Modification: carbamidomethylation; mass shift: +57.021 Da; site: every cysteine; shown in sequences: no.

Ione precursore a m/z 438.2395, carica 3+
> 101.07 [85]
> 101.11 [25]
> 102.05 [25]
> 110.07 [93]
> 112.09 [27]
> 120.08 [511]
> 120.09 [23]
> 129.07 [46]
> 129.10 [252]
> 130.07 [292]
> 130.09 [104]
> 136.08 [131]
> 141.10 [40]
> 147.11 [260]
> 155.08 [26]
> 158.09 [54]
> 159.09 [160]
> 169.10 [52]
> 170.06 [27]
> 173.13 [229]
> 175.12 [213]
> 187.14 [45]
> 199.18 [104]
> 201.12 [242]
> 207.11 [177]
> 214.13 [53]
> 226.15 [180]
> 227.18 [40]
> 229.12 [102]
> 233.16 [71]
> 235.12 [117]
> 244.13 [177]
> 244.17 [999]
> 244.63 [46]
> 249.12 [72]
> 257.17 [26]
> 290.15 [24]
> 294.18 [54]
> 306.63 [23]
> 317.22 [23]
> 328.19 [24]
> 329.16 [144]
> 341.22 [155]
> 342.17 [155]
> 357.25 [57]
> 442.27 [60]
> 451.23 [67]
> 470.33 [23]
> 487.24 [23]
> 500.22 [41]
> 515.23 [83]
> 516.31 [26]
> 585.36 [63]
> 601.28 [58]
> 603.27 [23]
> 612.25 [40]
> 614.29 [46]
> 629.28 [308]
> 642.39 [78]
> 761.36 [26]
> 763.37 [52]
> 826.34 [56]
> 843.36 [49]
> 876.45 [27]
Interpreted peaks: [(101.11, "immonium K"), (112.09, "immonium R-NH3"), (129.10, "y1-H2O"), (130.09, "y1-NH3"), (147.11, "y1"), (159.09, "immonium W"), (214.13, "b2"), (226.15, "y2-H2O"), (244.17, "y2"), (306.63, "b5-NH3^2+"), (328.19, "VDL internal"), (329.16, "b3"), (357.25, "y3"), (470.33, "y4"), (487.24, "a4"), (515.23, "b4"), (585.36, "y5"), (601.28, "a5"), (612.25, "b5-NH3"), (629.28, "b5"), (826.34, "b7-NH3"), (843.36, "b7")]
Putative peptide: GRDWNVDLIPK, firm, 99%
Chemical formula: C59H93N17O17
Calculated mass: 1311.6935 Da
Matched intensity: 43%
Bonds covered: 9 of 10
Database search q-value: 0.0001
Precursor neutral mass: 1311.697 Da
Order not shown by the fragments: G1-R2

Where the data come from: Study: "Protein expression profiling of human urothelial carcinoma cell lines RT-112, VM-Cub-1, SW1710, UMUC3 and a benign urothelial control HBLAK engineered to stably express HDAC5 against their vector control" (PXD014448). Organism(s): Homo sapiens. The digest was prepared with trypsin. Acquisition: HCD on Q Exactive.